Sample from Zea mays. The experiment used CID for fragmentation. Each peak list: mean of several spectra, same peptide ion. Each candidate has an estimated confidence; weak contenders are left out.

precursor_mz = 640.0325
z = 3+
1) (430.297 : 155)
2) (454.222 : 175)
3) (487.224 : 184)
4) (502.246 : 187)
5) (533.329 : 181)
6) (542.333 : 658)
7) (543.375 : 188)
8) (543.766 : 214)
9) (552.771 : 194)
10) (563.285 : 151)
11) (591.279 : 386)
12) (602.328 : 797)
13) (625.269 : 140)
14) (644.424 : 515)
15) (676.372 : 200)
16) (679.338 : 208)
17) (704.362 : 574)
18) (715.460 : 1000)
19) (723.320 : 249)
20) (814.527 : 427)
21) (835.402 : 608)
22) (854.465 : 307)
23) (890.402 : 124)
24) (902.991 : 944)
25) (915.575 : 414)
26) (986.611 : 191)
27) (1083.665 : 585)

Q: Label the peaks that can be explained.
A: {"430.297": "y4", "543.375": "y5", "644.424": "y6", "715.460": "y7", "814.527": "y8", "915.575": "y9", "986.611": "y10", "1083.665": "y11", "542.333": "y11^2+", "854.465": "y16^2+", "902.991": "y17^2+", "602.328": "y17^3+", "704.362": "b6", "835.402": "b7", "502.246": "b9^2+", "552.771": "b10^2+", "533.329": "y11-H2O^2+", "543.766": "b10-H2O^2+", "679.338": "b13-H2O^2+", "676.372": "a6", "454.222": "internal PDIQ", "591.279": "internal PDIQH"}

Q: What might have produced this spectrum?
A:
1) IPDIQHMPATVATLVALK - 99%